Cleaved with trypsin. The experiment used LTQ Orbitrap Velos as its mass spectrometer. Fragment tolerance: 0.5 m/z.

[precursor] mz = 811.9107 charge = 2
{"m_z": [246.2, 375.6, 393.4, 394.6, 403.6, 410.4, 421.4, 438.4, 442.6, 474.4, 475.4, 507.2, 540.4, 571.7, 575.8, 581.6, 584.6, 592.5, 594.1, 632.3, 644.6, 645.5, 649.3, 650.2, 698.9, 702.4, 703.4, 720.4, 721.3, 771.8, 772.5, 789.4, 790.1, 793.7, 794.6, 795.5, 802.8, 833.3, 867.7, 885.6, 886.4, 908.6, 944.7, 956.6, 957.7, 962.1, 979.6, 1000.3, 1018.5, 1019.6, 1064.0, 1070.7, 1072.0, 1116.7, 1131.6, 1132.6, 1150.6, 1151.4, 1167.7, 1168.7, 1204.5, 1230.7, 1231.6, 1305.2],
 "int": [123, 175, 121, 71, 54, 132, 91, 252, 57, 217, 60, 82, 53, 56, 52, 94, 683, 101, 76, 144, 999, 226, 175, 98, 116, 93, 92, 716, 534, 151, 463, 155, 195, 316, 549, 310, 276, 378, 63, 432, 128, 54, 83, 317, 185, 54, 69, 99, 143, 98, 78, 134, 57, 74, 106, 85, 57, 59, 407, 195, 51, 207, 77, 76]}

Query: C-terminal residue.
It is arginine (R).

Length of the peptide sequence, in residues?
15 residues long.

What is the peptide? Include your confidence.
EPDNPNALQGLVEAR
Confidence: 0.99

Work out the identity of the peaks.
y2 at 246.2, b4-H2O at 438.4, y4 at 474.4, y4 isotope at 475.4, y11++ at 584.6, y6 at 644.6, y6 isotope at 645.5, b6-H2O at 649.3, y13++ at 698.9, b7-H2O at 720.4, y7 at 772.5, y8-H2O at 867.7, y8 at 885.6, y8 isotope at 886.4, y9 at 956.6, y9 isotope at 957.7, b9 at 979.6, b10-H2O at 1018.5, y10 at 1070.7, b11-H2O at 1131.6, y11-NH3 at 1150.6, y11 at 1167.7, y11 isotope at 1168.7, b12-H2O at 1230.7

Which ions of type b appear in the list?
b9.

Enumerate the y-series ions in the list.
y2, y4, y6, y7, y8, y9, y10, y11 and y13.

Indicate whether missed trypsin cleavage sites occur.
It has none.